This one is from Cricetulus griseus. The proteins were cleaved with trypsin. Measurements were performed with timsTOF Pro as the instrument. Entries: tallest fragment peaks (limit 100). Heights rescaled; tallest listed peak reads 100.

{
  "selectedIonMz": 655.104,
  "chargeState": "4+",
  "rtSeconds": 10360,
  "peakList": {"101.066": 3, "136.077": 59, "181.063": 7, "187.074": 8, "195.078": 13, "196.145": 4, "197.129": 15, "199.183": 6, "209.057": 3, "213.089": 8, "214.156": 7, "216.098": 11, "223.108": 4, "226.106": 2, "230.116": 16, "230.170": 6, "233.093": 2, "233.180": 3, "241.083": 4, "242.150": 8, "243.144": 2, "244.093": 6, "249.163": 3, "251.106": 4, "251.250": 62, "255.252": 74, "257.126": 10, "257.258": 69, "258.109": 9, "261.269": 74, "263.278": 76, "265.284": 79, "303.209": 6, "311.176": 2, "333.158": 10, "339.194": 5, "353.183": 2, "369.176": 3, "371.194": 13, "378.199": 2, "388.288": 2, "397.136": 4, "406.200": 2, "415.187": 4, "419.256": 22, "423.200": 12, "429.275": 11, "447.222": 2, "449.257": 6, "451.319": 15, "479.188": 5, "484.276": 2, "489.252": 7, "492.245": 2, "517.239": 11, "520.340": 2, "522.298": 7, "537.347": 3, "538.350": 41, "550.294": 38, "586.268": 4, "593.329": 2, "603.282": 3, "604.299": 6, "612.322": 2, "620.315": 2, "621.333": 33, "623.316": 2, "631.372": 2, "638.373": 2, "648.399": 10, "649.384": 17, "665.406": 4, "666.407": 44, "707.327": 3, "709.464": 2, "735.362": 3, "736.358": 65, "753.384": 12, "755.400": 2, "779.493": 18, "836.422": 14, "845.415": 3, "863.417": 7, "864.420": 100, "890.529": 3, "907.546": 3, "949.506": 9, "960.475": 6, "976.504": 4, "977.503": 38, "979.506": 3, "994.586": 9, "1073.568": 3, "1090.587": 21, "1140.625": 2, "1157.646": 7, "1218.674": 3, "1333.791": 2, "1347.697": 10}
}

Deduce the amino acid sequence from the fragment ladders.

For precursor m/z 655.104 and charge 4+: neutral mass 2616.387 Da.

Starting from water plus a proton (19.018), the y series reads from the C-terminus:
y1 451.319: +432.301 = K(+304.21)
y2 538.350: +87.031 = S
y3 666.407: +128.057 = Q
y4 779.493: +113.086 = L/I
y5 907.546: +128.053 = Q
y6 994.586: +87.040 = S
y7 1157.646: +163.060 = Y
Whole peptide (MH+) minus the last y ion: 1459.75 = a gap, left open

b ladder, starting at 1.007 for a proton, read from the N-terminus:
b1 419.256: +418.249 = N with the terminal +304.21
b2 550.294: +131.038 = M
b3 621.333: +71.039 = A
b4 736.358: +115.025 = D
b5 864.420: +128.062 = Q
b6 977.503: +113.083 = L/I
b7 1090.587: +113.084 = L/I
b9 1347.697: +257.110 = perhaps A + W, or E + Q (order unknown)

Given the precursor mass, the b ion at 1347.697 and the y ion at 1157.646 break bonds that are 113.06 apart: L/I

Sequence with mass gaps: (tmtpro)-NMADQLL{257.110}LYSQLQSK(tmtpro). Any L could be I.

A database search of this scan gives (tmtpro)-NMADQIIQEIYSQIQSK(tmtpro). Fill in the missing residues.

- QE: calculated 257.101, observed 257.110
Its calculated mass is 2616.408 Da, and the precursor gives 2616.387.

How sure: 99%
Matched peaks:
136.077,Y immonium
214.156,int. QI-CO
216.098,int. SQ
242.150,int. QI
244.093,int. DQ
258.109,int. QE
353.183,int. IQE-H2O
371.194,int. IQE
419.256,b1+
451.319,y1+
484.276,int. IIQE
492.245,int. IYSQ
520.340,y2-H2O+
522.298,a2+
538.350,y2+
550.294,b2+
621.333,b3+
648.399,y3-H2O+
649.384,y3-NH3+
666.407,y3+
736.358,b4+
779.493,y4+
836.422,a5+
864.420,b5+
890.529,y5-NH3+
907.546,y5+
949.506,a6+
960.475,b6-NH3+
977.503,b6+
994.586,y6+
1073.568,b7-NH3+
1090.587,b7+
1140.625,y7-NH3+
1157.646,y7+
1347.697,b9+